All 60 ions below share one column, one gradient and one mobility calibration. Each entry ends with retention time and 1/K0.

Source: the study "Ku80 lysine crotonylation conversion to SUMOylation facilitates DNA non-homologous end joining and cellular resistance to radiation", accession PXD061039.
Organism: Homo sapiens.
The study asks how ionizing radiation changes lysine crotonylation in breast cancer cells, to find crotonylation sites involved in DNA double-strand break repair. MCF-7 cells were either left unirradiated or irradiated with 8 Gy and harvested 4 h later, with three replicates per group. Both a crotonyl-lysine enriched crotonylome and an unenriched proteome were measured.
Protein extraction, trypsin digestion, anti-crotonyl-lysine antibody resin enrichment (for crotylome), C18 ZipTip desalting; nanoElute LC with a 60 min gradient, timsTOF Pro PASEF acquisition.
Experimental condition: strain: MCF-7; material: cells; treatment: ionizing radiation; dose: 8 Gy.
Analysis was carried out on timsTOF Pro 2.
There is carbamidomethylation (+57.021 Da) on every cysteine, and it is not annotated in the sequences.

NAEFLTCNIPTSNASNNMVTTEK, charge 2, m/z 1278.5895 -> 1/K0 1.320, RT 45.0 min
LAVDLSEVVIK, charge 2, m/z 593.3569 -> 1/K0 0.922, RT 56.3 min
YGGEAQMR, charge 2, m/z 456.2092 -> 1/K0 0.786, RT 3.3 min
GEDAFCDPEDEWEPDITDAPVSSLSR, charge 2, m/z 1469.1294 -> 1/K0 1.352, RT 69.6 min
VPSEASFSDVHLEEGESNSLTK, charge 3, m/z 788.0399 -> 1/K0 0.979, RT 37.3 min
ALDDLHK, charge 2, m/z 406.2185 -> 1/K0 0.764, RT 3.5 min
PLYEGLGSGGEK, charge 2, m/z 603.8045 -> 1/K0 0.922, RT 18.7 min
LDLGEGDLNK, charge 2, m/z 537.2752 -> 1/K0 0.864, RT 23.9 min
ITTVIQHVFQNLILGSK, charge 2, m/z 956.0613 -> 1/K0 1.220, RT 78.2 min
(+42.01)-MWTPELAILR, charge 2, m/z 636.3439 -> 1/K0 0.991, RT 85.9 min
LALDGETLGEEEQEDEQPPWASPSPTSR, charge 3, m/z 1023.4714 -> 1/K0 1.020, RT 57.9 min
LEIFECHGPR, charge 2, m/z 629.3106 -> 1/K0 0.950, RT 21.6 min
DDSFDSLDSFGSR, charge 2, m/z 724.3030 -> 1/K0 0.983, RT 46.4 min
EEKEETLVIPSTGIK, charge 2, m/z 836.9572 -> 1/K0 1.087, RT 31.7 min
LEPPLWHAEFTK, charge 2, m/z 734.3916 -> 1/K0 1.027, RT 41.9 min
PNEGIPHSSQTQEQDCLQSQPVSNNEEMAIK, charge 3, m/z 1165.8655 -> 1/K0 1.077, RT 29.7 min
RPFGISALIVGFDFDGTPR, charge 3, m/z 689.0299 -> 1/K0 0.907, RT 78.7 min
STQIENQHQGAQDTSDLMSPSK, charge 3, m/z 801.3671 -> 1/K0 0.929, RT 14.3 min
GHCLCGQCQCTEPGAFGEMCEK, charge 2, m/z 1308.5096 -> 1/K0 1.242, RT 21.8 min
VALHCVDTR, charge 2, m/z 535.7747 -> 1/K0 0.900, RT 6.4 min
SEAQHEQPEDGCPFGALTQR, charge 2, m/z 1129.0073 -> 1/K0 1.205, RT 26.8 min
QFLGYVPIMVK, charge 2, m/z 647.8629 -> 1/K0 0.980, RT 62.7 min
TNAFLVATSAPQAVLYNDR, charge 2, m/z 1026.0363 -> 1/K0 1.193, RT 61.5 min
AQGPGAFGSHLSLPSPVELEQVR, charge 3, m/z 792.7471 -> 1/K0 0.946, RT 61.8 min
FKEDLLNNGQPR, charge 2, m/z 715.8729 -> 1/K0 1.007, RT 16.7 min
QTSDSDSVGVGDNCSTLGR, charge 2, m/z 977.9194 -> 1/K0 1.121, RT 16.1 min
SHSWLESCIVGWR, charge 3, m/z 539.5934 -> 1/K0 0.842, RT 50.5 min
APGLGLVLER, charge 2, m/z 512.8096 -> 1/K0 0.876, RT 41.8 min
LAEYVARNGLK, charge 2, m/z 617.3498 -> 1/K0 0.971, RT 23.7 min
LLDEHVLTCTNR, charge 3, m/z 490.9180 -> 1/K0 0.772, RT 22.9 min
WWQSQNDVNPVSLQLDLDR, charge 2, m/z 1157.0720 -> 1/K0 1.255, RT 69.6 min
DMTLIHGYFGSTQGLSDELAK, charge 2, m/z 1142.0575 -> 1/K0 1.282, RT 63.4 min
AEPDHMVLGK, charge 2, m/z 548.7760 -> 1/K0 0.883, RT 9.4 min
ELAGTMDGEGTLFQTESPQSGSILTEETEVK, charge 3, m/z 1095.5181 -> 1/K0 1.099, RT 66.7 min
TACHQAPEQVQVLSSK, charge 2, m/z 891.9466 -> 1/K0 1.094, RT 11.9 min
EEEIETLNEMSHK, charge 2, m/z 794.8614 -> 1/K0 1.054, RT 21.4 min
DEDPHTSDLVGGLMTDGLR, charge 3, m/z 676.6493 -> 1/K0 0.895, RT 56.4 min
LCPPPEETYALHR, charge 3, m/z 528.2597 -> 1/K0 0.865, RT 22.6 min
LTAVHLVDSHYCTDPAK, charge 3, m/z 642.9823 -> 1/K0 0.884, RT 22.6 min
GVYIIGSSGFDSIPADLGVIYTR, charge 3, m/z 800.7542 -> 1/K0 1.086, RT 81.8 min
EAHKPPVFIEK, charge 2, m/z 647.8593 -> 1/K0 0.994, RT 8.6 min
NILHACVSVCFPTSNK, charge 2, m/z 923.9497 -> 1/K0 1.140, RT 39.7 min
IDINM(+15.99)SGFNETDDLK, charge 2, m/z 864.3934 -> 1/K0 1.087, RT 38.3 min
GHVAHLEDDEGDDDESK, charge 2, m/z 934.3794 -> 1/K0 1.107, RT 5.4 min
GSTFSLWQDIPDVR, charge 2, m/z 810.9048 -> 1/K0 1.070, RT 77.9 min
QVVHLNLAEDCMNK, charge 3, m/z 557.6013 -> 1/K0 0.840, RT 26.2 min
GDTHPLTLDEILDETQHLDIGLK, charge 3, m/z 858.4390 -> 1/K0 0.975, RT 78.6 min
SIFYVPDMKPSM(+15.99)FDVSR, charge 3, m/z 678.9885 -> 1/K0 0.883, RT 58.7 min
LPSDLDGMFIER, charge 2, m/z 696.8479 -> 1/K0 0.991, RT 56.1 min
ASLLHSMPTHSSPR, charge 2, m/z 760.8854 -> 1/K0 1.087, RT 9.0 min
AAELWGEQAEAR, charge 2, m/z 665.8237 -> 1/K0 0.965, RT 22.4 min
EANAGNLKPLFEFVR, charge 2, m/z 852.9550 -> 1/K0 1.116, RT 55.4 min
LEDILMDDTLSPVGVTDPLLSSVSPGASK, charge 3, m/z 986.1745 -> 1/K0 1.050, RT 83.4 min
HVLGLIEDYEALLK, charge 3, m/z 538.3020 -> 1/K0 0.870, RT 75.9 min
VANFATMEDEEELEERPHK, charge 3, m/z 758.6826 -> 1/K0 0.946, RT 27.3 min
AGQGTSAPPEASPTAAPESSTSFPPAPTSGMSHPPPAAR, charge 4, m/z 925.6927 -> 1/K0 1.144, RT 35.4 min
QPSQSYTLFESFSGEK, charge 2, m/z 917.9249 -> 1/K0 1.116, RT 50.8 min
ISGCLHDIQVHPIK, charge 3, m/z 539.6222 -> 1/K0 0.837, RT 21.5 min
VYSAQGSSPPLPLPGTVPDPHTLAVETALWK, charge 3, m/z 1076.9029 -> 1/K0 1.086, RT 78.7 min
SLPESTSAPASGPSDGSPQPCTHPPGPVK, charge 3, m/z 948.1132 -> 1/K0 1.000, RT 21.3 min